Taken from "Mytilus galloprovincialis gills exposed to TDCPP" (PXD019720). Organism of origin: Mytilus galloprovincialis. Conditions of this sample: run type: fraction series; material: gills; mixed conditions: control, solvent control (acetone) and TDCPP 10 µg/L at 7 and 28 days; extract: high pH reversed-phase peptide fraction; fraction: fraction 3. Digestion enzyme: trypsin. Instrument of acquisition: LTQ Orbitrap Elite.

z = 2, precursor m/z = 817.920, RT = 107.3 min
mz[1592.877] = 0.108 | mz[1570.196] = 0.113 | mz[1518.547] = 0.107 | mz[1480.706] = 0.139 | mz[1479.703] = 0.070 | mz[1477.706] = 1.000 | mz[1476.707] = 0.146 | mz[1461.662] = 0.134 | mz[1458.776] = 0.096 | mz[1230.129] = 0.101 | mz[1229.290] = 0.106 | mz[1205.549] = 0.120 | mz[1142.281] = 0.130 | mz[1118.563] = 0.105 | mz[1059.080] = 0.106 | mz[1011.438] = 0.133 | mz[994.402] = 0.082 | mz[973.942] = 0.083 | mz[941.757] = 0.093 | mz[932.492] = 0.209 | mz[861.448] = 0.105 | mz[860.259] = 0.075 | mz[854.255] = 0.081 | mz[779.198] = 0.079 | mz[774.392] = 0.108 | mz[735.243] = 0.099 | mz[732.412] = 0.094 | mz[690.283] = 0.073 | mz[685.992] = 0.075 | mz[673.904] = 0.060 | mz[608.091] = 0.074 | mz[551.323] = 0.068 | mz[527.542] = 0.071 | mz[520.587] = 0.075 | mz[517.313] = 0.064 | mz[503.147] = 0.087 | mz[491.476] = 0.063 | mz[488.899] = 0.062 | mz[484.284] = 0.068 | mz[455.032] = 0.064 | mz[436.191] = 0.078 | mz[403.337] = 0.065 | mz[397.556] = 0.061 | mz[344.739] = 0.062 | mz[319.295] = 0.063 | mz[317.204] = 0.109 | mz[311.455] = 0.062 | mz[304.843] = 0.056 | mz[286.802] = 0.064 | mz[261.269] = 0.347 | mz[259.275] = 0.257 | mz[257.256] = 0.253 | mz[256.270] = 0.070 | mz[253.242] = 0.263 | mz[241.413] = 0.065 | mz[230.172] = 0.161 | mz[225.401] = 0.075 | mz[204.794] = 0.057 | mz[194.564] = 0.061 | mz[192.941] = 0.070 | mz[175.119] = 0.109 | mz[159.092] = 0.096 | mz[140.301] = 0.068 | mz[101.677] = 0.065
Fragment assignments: 159.092: immonium W | 175.119: y1 | 230.172: whole tag | 317.204: b1 | 517.313: b3 | 732.412: b5 | 774.392: y7 | 861.448: b6 | 932.492: b7 | 1118.563: b8 | 1205.549: y11
Proposed peptide: (tmt)-SLSTNEAWAAAER (99%)
Backbone bonds with an ion: 8 of 12
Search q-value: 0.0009
Protein match: Collagen, type VI, alpha (MGAL_10B022863, A0A8B6H779)
Protein's organism: Mytilus galloprovincialis
Neutral mass: 1633.825 Da